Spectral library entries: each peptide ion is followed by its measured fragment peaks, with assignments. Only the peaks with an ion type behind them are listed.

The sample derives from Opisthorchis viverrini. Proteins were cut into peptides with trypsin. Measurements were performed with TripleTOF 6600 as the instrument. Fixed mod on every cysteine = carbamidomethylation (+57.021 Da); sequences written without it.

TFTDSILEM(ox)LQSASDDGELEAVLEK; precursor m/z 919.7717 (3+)
mz: 120.079, int: 26 imm(F)
mz: 221.128, int: 69 a2+
mz: 249.132, int: 39 b2+
mz: 389.232, int: 48 y3+
mz: 390.164, int: 30 int(LEM(ox))
mz: 488.316, int: 40 y4+
mz: 534.223, int: 40 b5-H2O+
mz: 552.210, int: 26 b5+
mz: 559.340, int: 35 y5+
mz: 647.317, int: 35 b6-H2O+
mz: 665.328, int: 43 b6+
mz: 688.380, int: 65 y6+
mz: 760.367, int: 30 b7-H2O+
mz: 801.475, int: 43 y7+
mz: 889.436, int: 23 b8-H2O+
mz: 907.435, int: 26 b8+
mz: 987.509, int: 56 y9+
mz: 1036.468, int: 54 b9-H2O+
mz: 1046.966, int: 22 y19++
mz: 1054.477, int: 65 b9+
mz: 1102.562, int: 53 y10+
mz: 1149.556, int: 23 b10-H2O+
mz: 1167.575, int: 43 b10+
mz: 1217.567, int: 39 y11+
mz: 1295.635, int: 22 b11+
mz: 1304.631, int: 100 y12+
mz: 1375.655, int: 53 y13+
mz: 1376.639, int: 27 y13+ iso1
mz: 1462.713, int: 56 y14+
Reliability: firm, 99%

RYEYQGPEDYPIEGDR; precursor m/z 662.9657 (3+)
mz: 136.074, int: 31 imm(Y)
mz: 211.143, int: 9 int(PI)
mz: 284.124, int: 8 int(GPE)
mz: 293.118, int: 12 int(YE)
mz: 342.129, int: 21 int(PED)
mz: 425.216, int: 12 y7++
mz: 439.207, int: 8 b7-NH3++
mz: 449.225, int: 9 b3+
mz: 476.228, int: 13 y4+
mz: 512.235, int: 8 b8++
mz: 586.753, int: 17 y10-H2O++
mz: 587.271, int: 64 y10-NH3++
mz: 589.313, int: 27 y5+
mz: 612.290, int: 23 b4+
mz: 668.323, int: 16 y6-H2O+
mz: 686.342, int: 100 y6+
mz: 740.334, int: 51 b5+
mz: 797.350, int: 46 b6+
mz: 964.428, int: 27 y8+
mz: 1023.446, int: 28 b8+
mz: 1075.479, int: 19 y9-H2O+
mz: 1093.440, int: 15 y9+
mz: 1138.505, int: 67 b9+
mz: 1247.534, int: 12 y11+
mz: 1301.544, int: 19 b10+
Reliability: firm, 99%

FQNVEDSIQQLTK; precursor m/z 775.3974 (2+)
mz: 129.105, int: 32 y1-H2O+
mz: 147.118, int: 52 y1+
mz: 230.152, int: 32 y2-H2O+
mz: 390.190, int: 48 b3+
mz: 489.263, int: 84 b4+
mz: 600.328, int: 64 y5-NH3+
mz: 601.281, int: 45 b5-NH3+
mz: 617.357, int: 48 y5+
mz: 766.413, int: 95 precursor-H2O++
mz: 817.481, int: 76 y7+
mz: 932.500, int: 48 y8+
mz: 1061.550, int: 68 y9+
mz: 1160.618, int: 32 y10+
mz: 1274.629, int: 100 y11+
Reliability: firm, 99%

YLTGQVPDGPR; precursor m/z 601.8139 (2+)
mz: 136.076, int: 35 imm(Y)
mz: 175.121, int: 6 y1+
mz: 249.156, int: 38 a2+
mz: 277.157, int: 41 b2+
mz: 329.196, int: 31 y3+
mz: 386.211, int: 8 int(TGQV)
mz: 413.210, int: 6 y8++
mz: 454.740, int: 10 y9-H2O++
mz: 463.743, int: 8 y9++
mz: 541.276, int: 100 y5+
mz: 545.266, int: 8 b5-H2O+
mz: 592.826, int: 25 precursor-H2O++
mz: 640.345, int: 38 y6+
mz: 644.359, int: 8 b6-H2O+
mz: 662.347, int: 20 b6+
mz: 768.414, int: 14 y7+
mz: 825.429, int: 27 y8+
mz: 909.446, int: 8 y9-NH3+
mz: 926.481, int: 91 y9+
mz: 1039.558, int: 4 y10+
Reliability: firm, 99%

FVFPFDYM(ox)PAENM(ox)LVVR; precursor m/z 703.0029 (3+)
mz: 120.081, int: 29 imm(F)
mz: 136.074, int: 11 imm(Y)
mz: 219.150, int: 39 a2+
mz: 247.137, int: 23 b2+
mz: 274.190, int: 13 y2+
mz: 311.112, int: 9 int(YM(ox))
mz: 360.152, int: 13 int(PFD)
mz: 373.249, int: 11 y3+
mz: 394.216, int: 29 b3+
mz: 486.345, int: 13 y4+
mz: 670.262, int: 27 int(PFDYM(ox))
mz: 683.414, int: 8 y6-CH4SO+
mz: 747.431, int: 14 y6+
mz: 753.367, int: 19 b6+
mz: 876.465, int: 40 y7+
mz: 916.445, int: 37 b7+
mz: 930.924, int: 13 y15++
mz: 1044.549, int: 100 y9+
mz: 1063.437, int: 35 b8+
mz: 1191.570, int: 8 y10+
mz: 1713.796, int: 45 y14+
Reliability: firm, 99%

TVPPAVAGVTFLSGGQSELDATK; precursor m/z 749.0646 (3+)
mz: 120.082, int: 43 imm(F)
mz: 130.087, int: 17 y1-NH3+
mz: 173.134, int: 37 a2+
mz: 201.122, int: 43 b2+
mz: 217.078, int: 26 int(SE)
mz: 248.169, int: 20 y2+
mz: 365.221, int: 18 int(VPPA)
mz: 434.224, int: 35 y4+
mz: 675.409, int: 37 b8-H2O+
mz: 676.349, int: 43 y6+
mz: 693.397, int: 43 b8+
mz: 763.374, int: 35 y7+
mz: 891.452, int: 35 y8+
mz: 948.461, int: 74 y9+
mz: 1005.502, int: 100 y10+
mz: 1023.031, int: 52 y21++
mz: 1040.580, int: 65 b11+
mz: 1092.481, int: 78 y11+
mz: 1205.575, int: 26 y12+
mz: 1352.677, int: 17 y13+
Reliability: firm, 99%